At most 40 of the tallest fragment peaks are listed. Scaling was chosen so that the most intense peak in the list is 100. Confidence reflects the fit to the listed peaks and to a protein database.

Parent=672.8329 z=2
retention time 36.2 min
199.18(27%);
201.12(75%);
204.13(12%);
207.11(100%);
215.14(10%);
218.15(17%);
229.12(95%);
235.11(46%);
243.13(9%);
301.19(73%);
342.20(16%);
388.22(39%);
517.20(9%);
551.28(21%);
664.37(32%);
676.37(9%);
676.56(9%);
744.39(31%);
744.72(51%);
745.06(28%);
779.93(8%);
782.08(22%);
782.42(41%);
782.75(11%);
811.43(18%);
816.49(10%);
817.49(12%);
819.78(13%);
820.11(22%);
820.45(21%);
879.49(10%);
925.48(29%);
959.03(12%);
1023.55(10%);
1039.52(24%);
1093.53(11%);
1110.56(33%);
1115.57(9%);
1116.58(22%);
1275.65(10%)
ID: AYANNFLYSPGK - confident
PTMs: none
Elemental formula: C63H89N15O18
Error: +0.2 ppm
Share of listed intensity explained: 42%
Backbone bonds with an ion: 9 of 11
Protein match: NADH dehydrogenase [ubiquinone] iron-sulfur protein 4, mitochondrial (CTHT_0039340, G0S3Y7)
Protein positions: 192-203
Taxon: Chaetomium thermophilum
Observed mass: 1343.651 Da
Order not shown by the fragments: A1-Y2, G11-K12
Fragment matches:
204.13 y2
207.11 a2
235.11 b2
301.19 y3
388.22 y4
517.20 b5-NH3
551.28 y5
664.37 y6
811.43 y7
925.48 y8
1039.52 y9
1093.53 y10-NH3
1110.56 y10

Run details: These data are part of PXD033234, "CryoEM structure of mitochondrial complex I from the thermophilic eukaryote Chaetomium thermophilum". Origin (species): Thermochaetoides thermophila. Sample details: material: purified mitochondrial complex I. The protease here was trypsin. The measurements used Orbitrap Fusion Lumos as the mass spectrometer and HCD for fragmentation.